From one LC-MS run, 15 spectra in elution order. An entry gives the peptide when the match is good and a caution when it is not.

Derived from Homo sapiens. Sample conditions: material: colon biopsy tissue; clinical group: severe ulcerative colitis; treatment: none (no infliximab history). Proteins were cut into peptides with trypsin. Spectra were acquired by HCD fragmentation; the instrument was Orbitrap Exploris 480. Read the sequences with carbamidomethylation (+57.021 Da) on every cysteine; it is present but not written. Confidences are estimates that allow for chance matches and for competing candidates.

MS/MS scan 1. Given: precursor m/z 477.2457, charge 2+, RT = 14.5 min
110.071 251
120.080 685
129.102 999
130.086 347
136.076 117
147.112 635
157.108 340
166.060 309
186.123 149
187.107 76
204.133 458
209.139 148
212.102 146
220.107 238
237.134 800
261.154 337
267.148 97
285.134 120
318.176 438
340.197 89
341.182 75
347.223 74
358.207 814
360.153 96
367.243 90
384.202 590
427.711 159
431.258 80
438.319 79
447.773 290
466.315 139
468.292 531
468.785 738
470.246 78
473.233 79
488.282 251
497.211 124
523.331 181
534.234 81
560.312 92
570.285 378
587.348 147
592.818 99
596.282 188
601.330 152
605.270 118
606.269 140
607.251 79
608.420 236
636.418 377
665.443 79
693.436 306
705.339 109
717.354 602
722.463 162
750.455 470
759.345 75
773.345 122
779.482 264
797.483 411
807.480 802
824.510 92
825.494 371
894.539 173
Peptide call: VHFPDPNK, probability 0.99
Matched intensity: 43%; Bond coverage: 7 of 7; Taxon: Homo sapiens; Precursor neutral mass: 952.477 Da
Peak identities:
110.071 Imm-H
120.080 Imm-F
129.102 y1-H2O
130.086 y1-NH3
147.112 y1
209.139 a2
237.134 b2
261.154 y2
340.197 y3-H2O
341.182 y3-NH3
358.207 y3
360.153 FPD internal
384.202 b3
427.711 y7(2+)
473.233 y4
497.211 HFPD internal
570.285 y5
596.282 b5
717.354 y6
Probable co-eluting peptide: RPIVGLGGGK [z=2] - y2 204.133, y4 318.176, b3 367.243, y5 431.258, b4 466.315, y6 488.282, b5 523.331, y7 587.348, b6 636.418, b7 693.436, b8 750.455, y9 797.483, b9 807.480

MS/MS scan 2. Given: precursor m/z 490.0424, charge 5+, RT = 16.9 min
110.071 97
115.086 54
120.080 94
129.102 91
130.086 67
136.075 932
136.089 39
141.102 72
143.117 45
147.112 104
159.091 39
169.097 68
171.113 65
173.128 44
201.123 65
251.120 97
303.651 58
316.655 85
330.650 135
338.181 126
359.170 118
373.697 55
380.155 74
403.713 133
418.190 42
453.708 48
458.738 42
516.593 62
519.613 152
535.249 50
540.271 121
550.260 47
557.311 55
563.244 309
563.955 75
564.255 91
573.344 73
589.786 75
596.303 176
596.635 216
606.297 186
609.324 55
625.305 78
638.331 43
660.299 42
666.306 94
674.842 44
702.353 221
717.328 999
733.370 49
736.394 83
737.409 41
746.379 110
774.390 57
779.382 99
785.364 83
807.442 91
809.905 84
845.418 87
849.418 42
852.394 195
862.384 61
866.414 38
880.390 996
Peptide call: GDKDFPPAAAQVAHQKPHASMDK, probability 0.90
Matched intensity: 26%; Bond coverage: 10 of 22; Taxon: Homo sapiens; Precursor neutral mass: 2445.176 Da
Peak identities:
110.071 Imm-H
120.080 Imm-F
129.102 y1-H2O
130.086 y1-NH3
147.112 y1
330.650 b6(2+)
516.593 y14(3+)
535.249 a5
540.271 y15(3+)
563.244 b5
563.955 y16(3+)
589.786 y10(2+)
596.303 y17(3+)
596.635 y17(3+) 13C
625.305 y11(2+)
660.299 b6
674.842 y12(2+)
774.390 y14(2+)
785.364 y7
809.905 y15(2+)
845.418 y16(2+)

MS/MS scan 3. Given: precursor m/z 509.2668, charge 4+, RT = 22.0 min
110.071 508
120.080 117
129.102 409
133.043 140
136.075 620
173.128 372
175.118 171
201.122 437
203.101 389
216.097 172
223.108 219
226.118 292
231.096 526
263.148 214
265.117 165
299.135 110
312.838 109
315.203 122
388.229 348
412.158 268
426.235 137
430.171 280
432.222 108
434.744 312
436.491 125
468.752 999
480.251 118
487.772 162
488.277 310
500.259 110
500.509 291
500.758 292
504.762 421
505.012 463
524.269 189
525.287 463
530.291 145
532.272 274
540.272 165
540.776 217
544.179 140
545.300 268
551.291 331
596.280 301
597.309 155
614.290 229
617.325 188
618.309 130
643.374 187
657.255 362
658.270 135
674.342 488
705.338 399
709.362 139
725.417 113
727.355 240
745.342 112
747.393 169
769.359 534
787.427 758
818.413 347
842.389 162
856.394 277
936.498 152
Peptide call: EYHLAINKEPNSLHGGVR, probability 0.90
Matched intensity: 36%; Bond coverage: 6 of 17; Taxon: Homo sapiens; Precursor neutral mass: 2033.038 Da
Peak identities:
110.071 Imm-H
136.075 Imm-Y
175.118 y1
263.148 y5(2+)
265.117 a2
299.135 PNS internal
312.838 y9(3+)
388.229 y4
412.158 b3-H2O
430.171 b3
468.752 y9(2+)
504.762 parent-H2O(4+)
505.012 parent-NH3(4+)
524.269 y10-H2O(2+)
525.287 y5
540.776 b9-H2O(2+)
596.280 b5-H2O
614.290 b5
709.362 b6-H2O
936.498 y9

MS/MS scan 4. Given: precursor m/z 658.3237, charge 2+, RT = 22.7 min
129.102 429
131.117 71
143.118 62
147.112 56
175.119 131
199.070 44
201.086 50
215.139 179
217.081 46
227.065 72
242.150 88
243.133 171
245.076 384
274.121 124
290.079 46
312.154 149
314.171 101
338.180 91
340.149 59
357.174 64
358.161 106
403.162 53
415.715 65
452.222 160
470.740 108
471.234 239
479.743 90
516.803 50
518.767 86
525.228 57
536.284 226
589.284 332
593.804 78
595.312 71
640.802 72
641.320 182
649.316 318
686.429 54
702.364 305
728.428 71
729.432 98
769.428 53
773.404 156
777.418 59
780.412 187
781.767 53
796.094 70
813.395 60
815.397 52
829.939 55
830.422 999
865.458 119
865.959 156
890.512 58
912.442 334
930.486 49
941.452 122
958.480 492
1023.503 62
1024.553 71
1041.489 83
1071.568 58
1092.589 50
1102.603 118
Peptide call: EDIQGALHNYR, probability 0.99
Matched intensity: 55%; Bond coverage: 10 of 10; Taxon: Homo sapiens; Precursor neutral mass: 1314.633 Da
Peak identities:
175.119 y1
217.081 a2
227.065 b2-H2O
242.150 IQ internal
245.076 b2
338.180 y2
340.149 b3-H2O
357.174 DIQ internal
358.161 b3
415.715 y7(2+)
452.222 y3
471.234 y8-NH3(2+)
479.743 y8(2+)
525.228 b5-H2O
536.284 y9(2+)
589.284 y4
593.804 y10(2+)
649.316 parent-H2O(2+)
702.364 y5
773.404 y6
813.395 y7-NH3
830.422 y7
941.452 y8-NH3
958.480 y8
1071.568 y9

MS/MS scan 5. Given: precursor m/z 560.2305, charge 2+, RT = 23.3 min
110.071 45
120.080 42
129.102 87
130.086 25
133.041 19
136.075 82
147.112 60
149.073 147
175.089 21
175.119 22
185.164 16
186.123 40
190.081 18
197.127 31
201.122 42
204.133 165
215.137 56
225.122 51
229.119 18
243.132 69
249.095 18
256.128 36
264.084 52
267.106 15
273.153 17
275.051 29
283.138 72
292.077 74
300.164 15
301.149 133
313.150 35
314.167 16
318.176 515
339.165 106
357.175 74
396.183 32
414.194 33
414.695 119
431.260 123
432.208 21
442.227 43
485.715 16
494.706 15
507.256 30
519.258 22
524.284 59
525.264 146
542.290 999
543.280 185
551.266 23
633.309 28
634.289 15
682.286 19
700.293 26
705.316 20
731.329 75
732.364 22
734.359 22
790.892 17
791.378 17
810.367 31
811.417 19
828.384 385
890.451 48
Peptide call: MCPPDEGWK, probability 0.95
Matched intensity: 20%; Bond coverage: 6 of 8; Taxon: Homo sapiens; Precursor neutral mass: 1118.446 Da
Peak identities:
129.102 y1-H2O
130.086 y1-NH3
133.041 Imm-C(cam)
147.112 y1
264.084 a2
292.077 b2
414.695 y7(2+)
494.706 y8(2+)
519.258 y4
634.289 y5
731.329 y6
810.367 y7-H2O
828.384 y7

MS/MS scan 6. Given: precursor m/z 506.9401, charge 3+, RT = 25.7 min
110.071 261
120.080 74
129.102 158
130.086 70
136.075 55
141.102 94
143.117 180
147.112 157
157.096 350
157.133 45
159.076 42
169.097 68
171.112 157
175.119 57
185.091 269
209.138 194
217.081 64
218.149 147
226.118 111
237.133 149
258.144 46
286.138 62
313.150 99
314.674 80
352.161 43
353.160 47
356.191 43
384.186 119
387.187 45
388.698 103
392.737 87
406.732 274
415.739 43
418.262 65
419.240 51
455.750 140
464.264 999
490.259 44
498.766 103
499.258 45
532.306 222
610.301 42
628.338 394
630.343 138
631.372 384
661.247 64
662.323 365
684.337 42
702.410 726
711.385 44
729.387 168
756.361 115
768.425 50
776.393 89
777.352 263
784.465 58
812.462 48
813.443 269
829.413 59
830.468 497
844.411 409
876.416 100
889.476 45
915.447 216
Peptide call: PALHIEDLPEKEK, probability 0.90
Matched intensity: 13%; Bond coverage: 6 of 12; Taxon: Homo sapiens; Precursor neutral mass: 1517.798 Da
Peak identities:
110.071 Imm-H
129.102 y1-H2O
130.086 y1-NH3
141.102 a2
147.112 y1
169.097 b2
258.144 y2-H2O
388.698 b7(2+)
419.240 b4
630.343 y5
711.385 y12(2+)
776.393 b7
889.476 b8

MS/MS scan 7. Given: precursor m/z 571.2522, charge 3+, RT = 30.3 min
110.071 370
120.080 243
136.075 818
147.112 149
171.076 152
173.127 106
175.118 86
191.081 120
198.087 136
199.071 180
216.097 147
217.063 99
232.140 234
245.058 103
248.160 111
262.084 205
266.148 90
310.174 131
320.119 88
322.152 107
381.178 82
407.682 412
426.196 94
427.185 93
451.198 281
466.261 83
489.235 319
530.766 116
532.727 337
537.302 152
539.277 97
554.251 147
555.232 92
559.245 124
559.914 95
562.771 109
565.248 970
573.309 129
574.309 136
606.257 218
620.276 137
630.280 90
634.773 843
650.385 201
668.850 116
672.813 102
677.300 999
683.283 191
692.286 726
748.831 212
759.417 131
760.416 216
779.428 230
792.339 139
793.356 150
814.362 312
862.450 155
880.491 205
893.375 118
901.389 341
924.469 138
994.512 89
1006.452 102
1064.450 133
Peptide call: QSLDGFYSHGMGAEGR, probability 0.99
Matched intensity: 67%; Bond coverage: 13 of 15; Taxon: Homo sapiens; Precursor neutral mass: 1710.735 Da
Peak identities:
110.071 Imm-H
120.080 Imm-F
136.075 Imm-Y
175.118 y1
198.087 b2-H2O
199.071 b2-NH3
216.097 b2
232.140 y2
320.119 DGF internal
407.682 y8(2+)
426.196 b4-H2O
427.185 b4-NH3
451.198 y9(2+)
489.235 y5
532.727 y10(2+)
565.248 parent-H2O(3+)
606.257 y11(2+)
620.276 y6
630.280 b6-H2O
634.773 y12(2+)
677.300 y7
683.283 y13-H2O(2+)
692.286 y13(2+)
748.831 y14(2+)
792.339 y15(2+)
793.356 b7-H2O
814.362 y8
901.389 y9
1064.450 y10

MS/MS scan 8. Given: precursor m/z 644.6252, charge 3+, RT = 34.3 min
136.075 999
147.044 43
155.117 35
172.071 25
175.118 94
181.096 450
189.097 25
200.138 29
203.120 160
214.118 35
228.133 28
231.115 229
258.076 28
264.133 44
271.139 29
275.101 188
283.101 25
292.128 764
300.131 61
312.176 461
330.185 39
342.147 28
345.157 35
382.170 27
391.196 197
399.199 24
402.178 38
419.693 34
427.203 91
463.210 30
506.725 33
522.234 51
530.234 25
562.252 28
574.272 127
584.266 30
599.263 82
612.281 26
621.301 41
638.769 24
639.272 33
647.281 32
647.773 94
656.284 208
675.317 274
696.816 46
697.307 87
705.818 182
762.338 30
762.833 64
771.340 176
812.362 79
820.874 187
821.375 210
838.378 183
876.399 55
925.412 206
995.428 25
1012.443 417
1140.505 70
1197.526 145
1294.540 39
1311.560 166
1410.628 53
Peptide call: YQVMVNGQSSYTFDHR, probability 0.99
Matched intensity: 89%; Bond coverage: 14 of 15; Taxon: Homo sapiens; Precursor neutral mass: 1930.854 Da
Peak identities:
136.075 Imm-Y
172.071 NG internal
175.118 y1
200.138 QV-CO internal
203.120 VM-CO internal
214.118 VN internal
228.133 QV internal
231.115 VM internal
264.133 a2
271.139 VNG internal
275.101 b2-NH3
292.128 b2
300.131 NGQ internal
312.176 y2
330.185 VMV internal
345.157 MVN internal
391.196 b3
399.199 VNGQ internal
402.178 MVNG internal
419.693 y6(2+)
427.203 y3
463.210 y7(2+)
506.725 y8(2+)
522.234 b4
574.272 y4
599.263 y10(2+)
621.301 b5
647.281 y11-H2O(2+)
647.773 y11-NH3(2+)
656.284 y11(2+)
675.317 y5
696.816 y12-H2O(2+)
697.307 y12-NH3(2+)
705.818 y12(2+)
762.338 y13-H2O(2+)
762.833 y13-NH3(2+)
771.340 y13(2+)
812.362 y14-NH3(2+)
820.874 y14(2+)
821.375 y14(2+) 13C
838.378 y6
876.399 y15-NH3(2+)
925.412 y7
1012.443 y8
1140.505 y9
1197.526 y10
1294.540 y11-NH3
1311.560 y11
1410.628 y12

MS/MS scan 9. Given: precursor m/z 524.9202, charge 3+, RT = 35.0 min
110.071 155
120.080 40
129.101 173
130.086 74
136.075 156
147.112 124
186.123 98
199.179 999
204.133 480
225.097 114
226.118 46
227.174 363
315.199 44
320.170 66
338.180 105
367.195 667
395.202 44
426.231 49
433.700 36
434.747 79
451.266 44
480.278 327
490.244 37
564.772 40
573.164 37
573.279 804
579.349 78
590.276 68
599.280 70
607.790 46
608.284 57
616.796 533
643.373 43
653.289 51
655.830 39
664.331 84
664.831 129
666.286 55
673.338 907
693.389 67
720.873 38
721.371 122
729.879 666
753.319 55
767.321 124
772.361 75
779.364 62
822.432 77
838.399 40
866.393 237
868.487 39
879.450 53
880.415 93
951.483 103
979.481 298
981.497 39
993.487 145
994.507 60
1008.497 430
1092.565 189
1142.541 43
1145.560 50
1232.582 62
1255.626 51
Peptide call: MADCGGLPQISQPAK, probability 0.90
Matched intensity: 6%; Bond coverage: 5 of 14; Taxon: Homo sapiens; Precursor neutral mass: 1571.739 Da
Peak identities:
129.101 y1-H2O
130.086 y1-NH3
147.112 y1
315.199 y3
426.231 y4-NH3
434.747 y8(2+)
643.373 y6
868.487 y8
1255.626 y12

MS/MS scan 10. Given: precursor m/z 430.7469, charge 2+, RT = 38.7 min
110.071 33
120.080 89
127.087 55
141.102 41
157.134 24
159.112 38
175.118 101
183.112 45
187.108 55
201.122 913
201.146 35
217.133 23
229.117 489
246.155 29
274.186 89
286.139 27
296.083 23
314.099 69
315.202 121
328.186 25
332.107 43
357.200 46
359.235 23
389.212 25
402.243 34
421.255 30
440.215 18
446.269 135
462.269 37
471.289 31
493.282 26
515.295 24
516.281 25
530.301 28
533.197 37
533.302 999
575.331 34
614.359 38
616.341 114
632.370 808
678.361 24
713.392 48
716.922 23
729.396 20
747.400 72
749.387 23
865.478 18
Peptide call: DLVSSLAR, probability 0.90
Matched intensity: 72%; Bond coverage: 6 of 7; Taxon: Homo sapiens; Precursor neutral mass: 859.479 Da
Peak identities:
159.112 VS-CO internal
175.118 y1
187.108 VS internal
201.122 a2
229.117 b2
246.155 y2
328.186 b3
359.235 y3
446.269 y4
515.295 y5-H2O
533.302 y5
614.359 y6-H2O
632.370 y6

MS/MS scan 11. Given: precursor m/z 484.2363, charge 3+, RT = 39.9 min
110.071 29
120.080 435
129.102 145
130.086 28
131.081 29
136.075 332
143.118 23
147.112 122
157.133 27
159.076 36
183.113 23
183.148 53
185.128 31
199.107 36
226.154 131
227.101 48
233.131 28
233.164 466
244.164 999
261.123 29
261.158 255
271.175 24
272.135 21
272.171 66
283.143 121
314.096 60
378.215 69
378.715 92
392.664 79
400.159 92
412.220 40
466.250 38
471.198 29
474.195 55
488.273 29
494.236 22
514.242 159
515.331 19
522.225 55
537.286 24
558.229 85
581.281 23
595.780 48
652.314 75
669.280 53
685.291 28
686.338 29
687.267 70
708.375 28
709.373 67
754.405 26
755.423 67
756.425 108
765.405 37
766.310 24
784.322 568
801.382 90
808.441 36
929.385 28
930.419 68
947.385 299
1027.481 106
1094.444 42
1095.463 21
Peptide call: LFYPESAHFDPK, probability 0.99
Matched intensity: 59%; Bond coverage: 6 of 11; Taxon: Homo sapiens; Precursor neutral mass: 1449.687 Da
Peak identities:
110.071 Imm-H
120.080 Imm-F
129.102 y1-H2O
130.086 y1-NH3
131.081 SA-CO internal
136.075 Imm-Y
147.112 y1
159.076 SA internal
199.107 PE-CO internal
226.154 y2-H2O
227.101 PE internal
233.164 a2
244.164 y2
261.123 YP internal
261.158 b2
400.159 HFD internal
471.198 AHFD internal
514.242 y9(2+)
522.225 PESAH internal
595.780 y10(2+)
801.382 y7
930.419 y8
1027.481 y9

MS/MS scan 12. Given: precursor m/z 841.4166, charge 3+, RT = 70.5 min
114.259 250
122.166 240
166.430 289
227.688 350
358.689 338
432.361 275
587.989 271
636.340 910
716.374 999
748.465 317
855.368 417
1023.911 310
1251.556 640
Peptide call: HELCLSDPGLEPPVYVPPPSYR, probability 0.60
Precursor neutral mass: 2521.228 Da
Peak identities:
358.689 y6(2+)
636.340 y11(2+)
716.374 y6
855.368 b7
1251.556 b11

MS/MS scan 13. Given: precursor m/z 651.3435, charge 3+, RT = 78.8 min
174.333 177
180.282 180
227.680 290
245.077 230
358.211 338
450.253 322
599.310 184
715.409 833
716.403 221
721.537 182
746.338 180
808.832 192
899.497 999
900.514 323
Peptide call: EDVPTFGPPLPSPPVFQK, probability 0.60
Precursor neutral mass: 1951.009 Da
Peak identities:
245.077 b2
358.211 y6(2+)
450.253 y8(2+)
715.409 y6
746.338 b7
899.497 y8

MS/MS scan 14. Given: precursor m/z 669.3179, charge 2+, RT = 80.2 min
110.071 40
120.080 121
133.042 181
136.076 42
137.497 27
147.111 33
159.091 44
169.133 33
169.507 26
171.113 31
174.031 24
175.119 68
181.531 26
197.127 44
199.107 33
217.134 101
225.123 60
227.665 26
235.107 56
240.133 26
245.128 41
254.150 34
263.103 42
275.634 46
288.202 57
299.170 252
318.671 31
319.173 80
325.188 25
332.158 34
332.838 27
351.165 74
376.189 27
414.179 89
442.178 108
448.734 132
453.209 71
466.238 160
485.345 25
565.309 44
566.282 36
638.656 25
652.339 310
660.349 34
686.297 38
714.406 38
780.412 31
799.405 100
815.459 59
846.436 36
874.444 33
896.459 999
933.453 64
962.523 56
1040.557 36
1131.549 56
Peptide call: [-17.0265]-QLGCPFSVFGSR, probability 0.99
Matched intensity: 62%; Bond coverage: 8 of 11; Taxon: Homo sapiens; Precursor neutral mass: 1336.621 Da
Peak identities:
120.080 Imm-F
133.042 Imm-C(cam)
171.113 LG internal
175.119 y1
197.127 a2
225.123 b2
235.107 FS internal
245.128 y2-NH3
254.150 a3
319.173 y3
332.158 PFS internal
414.179 a4
442.178 b4
448.734 y8(2+)
466.238 y4
565.309 y5
652.339 y6
686.297 b6
799.405 y7
896.459 y8

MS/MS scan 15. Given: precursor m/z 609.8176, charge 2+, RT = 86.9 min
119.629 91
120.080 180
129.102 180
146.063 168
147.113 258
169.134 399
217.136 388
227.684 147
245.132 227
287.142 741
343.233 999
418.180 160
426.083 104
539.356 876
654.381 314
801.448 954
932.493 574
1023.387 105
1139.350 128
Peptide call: [+42.0106]-MLMFDPVPVK, probability 0.90
Matched intensity: 86%; Bond coverage: 6 of 9; Taxon: Homo sapiens; Precursor neutral mass: 1217.621 Da
Peak identities:
120.080 Imm-F
129.102 y1-H2O
146.063 a1
147.113 y1
217.136 LM-CO internal
245.132 LM internal
287.142 b2
343.233 y3
418.180 b3
539.356 y5
654.381 y6
801.448 y7
932.493 y8